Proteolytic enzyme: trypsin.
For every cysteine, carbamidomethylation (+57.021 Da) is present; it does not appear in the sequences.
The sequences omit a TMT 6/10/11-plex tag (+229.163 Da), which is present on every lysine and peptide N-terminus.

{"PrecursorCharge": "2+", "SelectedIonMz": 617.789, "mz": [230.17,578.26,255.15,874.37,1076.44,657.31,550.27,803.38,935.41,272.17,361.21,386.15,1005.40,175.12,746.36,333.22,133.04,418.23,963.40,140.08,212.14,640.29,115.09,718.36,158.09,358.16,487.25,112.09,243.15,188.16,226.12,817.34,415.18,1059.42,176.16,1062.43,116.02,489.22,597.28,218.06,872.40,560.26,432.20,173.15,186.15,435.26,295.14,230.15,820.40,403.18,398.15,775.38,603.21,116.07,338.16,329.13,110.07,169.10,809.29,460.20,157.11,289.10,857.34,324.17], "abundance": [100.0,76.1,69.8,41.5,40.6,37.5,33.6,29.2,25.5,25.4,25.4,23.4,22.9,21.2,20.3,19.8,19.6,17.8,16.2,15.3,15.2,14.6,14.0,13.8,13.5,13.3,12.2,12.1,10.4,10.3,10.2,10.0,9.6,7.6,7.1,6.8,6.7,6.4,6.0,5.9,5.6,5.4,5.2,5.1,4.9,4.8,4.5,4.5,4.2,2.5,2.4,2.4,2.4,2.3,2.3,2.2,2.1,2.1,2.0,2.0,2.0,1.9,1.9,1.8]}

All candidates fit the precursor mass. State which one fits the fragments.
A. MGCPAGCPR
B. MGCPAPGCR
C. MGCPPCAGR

A

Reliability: 99%
Peak annotations:
175.12  y1
272.17  y2
432.20  y3
489.22  y4
560.26  y5
657.31  y6
817.34  y7
874.37  y8
361.21  b1
418.23  b2
578.26  b3
746.36  b5
803.38  b6
963.40  b7
157.11  y1-H2O
158.09  y1-NH3
255.15  y2-NH3
415.18  y3-NH3
640.29  y6-NH3
857.34  y8-NH3
333.22  a1
550.27  a3
718.36  a5
775.38  a6
935.41  a7
169.10  internal PA
218.06  internal GC
226.12  internal PAG
289.10  internal AGC
329.13  internal CPA
386.15  internal GCPA
112.09  R-NH3 immonium
133.04  C(cam) immonium
230.17  cleaved tag